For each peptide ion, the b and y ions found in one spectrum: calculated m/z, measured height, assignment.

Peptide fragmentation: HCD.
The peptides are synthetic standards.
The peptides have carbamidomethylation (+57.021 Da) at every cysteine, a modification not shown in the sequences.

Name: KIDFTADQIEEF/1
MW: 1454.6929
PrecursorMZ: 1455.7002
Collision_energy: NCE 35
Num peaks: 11
166.086 4 y1
242.186 7 b2
357.213 24 b3
504.282 14 b4
605.329 20 b5
676.366 40 b6
791.393 100 b7
919.452 53 b8
1032.536 40 b9
1161.579 21 b10
1290.621 10 b11

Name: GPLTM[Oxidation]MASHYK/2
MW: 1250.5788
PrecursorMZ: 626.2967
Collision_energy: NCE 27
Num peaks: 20
147.113 18 y1
155.081 82 b2
268.166 35 b3
310.176 35 y2
369.213 24 b4
447.235 18 y3
471.712 6 b9++
492.717 35 y8++
516.249 12 b5
534.267 35 y4
549.260 12 y9++
597.786 35 y10++
605.304 35 y5
718.326 6 b7
736.345 53 y6
883.380 59 y7
942.417 18 b9
984.428 100 y8
1097.512 35 y9
1105.480 12 b10

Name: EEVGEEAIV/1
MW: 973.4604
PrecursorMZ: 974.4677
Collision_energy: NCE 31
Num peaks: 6
259.092 100 b2
358.161 26 b3
415.182 75 b4
544.225 39 b5
673.268 31 b6
744.305 87 b7

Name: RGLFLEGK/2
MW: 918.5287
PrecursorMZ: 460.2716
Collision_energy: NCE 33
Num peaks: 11
147.113 42 y1
204.134 100 y2
294.187 2 b5++
327.214 10 b3
333.177 13 y3
474.282 69 b4
587.366 67 b5
593.329 2 y5
716.409 94 b6
763.435 4 y7
773.430 34 b7

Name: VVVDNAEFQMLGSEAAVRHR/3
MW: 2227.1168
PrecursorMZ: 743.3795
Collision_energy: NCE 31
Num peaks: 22
175.119 22 y1
199.144 73 b2
298.213 5 b3
312.178 5 y2
355.214 1 y6++
413.239 4 b4
491.762 7 y9++
527.282 1 b5
548.305 6 y10++
598.320 2 b6
613.825 10 y11++
677.854 16 y12++
709.422 4 y6
751.388 40 y13++
815.910 37 y14++
851.428 25 y15++
908.450 45 y16++
965.963 71 y17++
982.518 2 y9
1015.497 100 y18++
1065.031 7 y19++
1095.602 1 y10

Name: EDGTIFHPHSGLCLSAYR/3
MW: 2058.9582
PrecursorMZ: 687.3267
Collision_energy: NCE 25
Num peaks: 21
245.077 4 b2
403.146 8 b4
496.251 24 y4
513.755 8 y9++
582.285 8 y10++
609.336 20 y5
630.811 84 y11++
646.307 4 b12++
699.341 40 y12++
769.366 24 y6
772.875 100 y13++
800.357 8 b7
829.417 64 y14++
879.941 4 y15++
882.450 4 y7
908.452 72 y16++
943.431 28 b17++
965.965 20 y17++
1026.504 8 y9
1163.563 8 y10
1260.615 24 y11

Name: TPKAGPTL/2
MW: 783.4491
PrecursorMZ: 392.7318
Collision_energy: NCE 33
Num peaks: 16
132.102 95 y1
199.108 22 b2
228.134 6 b5++
233.150 23 y2
276.661 30 b6++
327.203 9 b3
330.202 15 y3
342.208 48 y7++
387.224 7 y4
398.240 15 b4
455.261 100 b5
458.261 8 y5
552.314 32 b6
586.356 38 y6
653.362 35 b7
683.409 39 y7

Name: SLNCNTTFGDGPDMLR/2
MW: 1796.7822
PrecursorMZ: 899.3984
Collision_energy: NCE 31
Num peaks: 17
175.119 19 y1
201.123 28 b2
288.203 14 y2
315.166 7 b3
419.243 19 y3
475.197 4 b4
631.323 13 y5
688.345 99 y6
690.288 4 b6
791.335 6 b7
803.372 17 y7
860.393 100 y8
1007.461 71 y9
1108.509 62 y10
1209.557 35 y11
1323.600 32 y12
1483.630 14 y13

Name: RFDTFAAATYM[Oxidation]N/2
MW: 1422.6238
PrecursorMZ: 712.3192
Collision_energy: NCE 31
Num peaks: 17
133.061 12 y1
280.096 100 y2
369.682 5 b6++
405.201 15 b7++
419.204 14 b3
440.719 6 b8++
443.159 23 y3
491.243 5 b9++
520.251 7 b4
544.207 6 y4
615.244 4 y5
667.320 9 b5
738.357 43 b6
809.394 55 b7
880.431 47 b8
981.479 53 b9
1144.542 41 b10

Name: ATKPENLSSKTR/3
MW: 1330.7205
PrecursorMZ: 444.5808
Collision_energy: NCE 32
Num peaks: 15
173.092 9 b2
175.119 27 y1
276.167 11 y2
403.230 6 y7++
404.262 9 y3
467.751 6 y8++
491.294 39 y4
516.278 96 y9++
578.326 100 y5
580.325 29 y10++
641.325 21 b6
691.410 14 y6
805.453 34 y7
934.495 18 y8
1031.548 22 y9

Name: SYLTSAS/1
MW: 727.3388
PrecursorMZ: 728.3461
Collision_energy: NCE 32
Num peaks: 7
177.087 16 y2
251.103 100 b2
264.119 6 y3
364.187 34 b3
365.167 11 y4
465.234 16 b4
552.266 4 b5

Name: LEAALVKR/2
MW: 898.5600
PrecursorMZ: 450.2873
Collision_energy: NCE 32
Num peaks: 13
175.119 62 y1
243.134 100 b2
258.187 8 y4++
293.705 12 y5++
303.214 16 y2
314.171 26 b3
329.224 22 y6++
385.208 4 b4
393.745 12 y7++
402.282 40 y3
515.366 49 y4
586.404 71 y5
786.483 84 y7

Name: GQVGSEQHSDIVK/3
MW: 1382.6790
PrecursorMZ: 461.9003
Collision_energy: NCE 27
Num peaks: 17
147.113 20 y1
186.087 65 b2
246.181 9 y2
285.156 5 b3
349.695 2 y6++
359.265 8 y3
413.725 2 y7++
474.292 2 y4
478.246 5 y8++
521.762 17 y9++
550.273 100 y10++
561.324 9 y5
599.807 83 y11++
698.383 14 y6
826.442 5 y7
1042.516 2 y9
1099.538 2 y10